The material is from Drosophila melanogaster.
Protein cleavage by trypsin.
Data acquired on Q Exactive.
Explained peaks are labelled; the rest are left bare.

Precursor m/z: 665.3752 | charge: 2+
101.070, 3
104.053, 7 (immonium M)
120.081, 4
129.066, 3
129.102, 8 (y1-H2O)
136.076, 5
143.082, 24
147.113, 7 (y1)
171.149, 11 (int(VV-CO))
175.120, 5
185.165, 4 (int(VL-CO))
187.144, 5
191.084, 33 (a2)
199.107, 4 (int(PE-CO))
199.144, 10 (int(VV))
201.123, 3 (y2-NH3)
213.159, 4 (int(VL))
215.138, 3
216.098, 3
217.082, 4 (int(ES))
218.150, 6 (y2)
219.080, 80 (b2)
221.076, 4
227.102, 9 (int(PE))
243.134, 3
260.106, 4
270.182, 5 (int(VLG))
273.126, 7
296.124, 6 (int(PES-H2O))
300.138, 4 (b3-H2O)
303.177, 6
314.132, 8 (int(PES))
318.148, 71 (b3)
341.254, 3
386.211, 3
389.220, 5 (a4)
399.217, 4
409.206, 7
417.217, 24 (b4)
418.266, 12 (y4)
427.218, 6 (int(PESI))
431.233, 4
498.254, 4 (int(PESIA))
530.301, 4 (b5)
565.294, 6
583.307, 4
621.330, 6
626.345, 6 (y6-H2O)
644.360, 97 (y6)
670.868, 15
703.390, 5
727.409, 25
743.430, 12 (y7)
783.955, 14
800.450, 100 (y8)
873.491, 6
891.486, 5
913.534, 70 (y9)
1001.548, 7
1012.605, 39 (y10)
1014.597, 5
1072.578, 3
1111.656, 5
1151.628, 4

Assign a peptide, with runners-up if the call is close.
SMVVLGVPESIAK (99%)

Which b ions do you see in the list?
b2, b3, b4 and b5.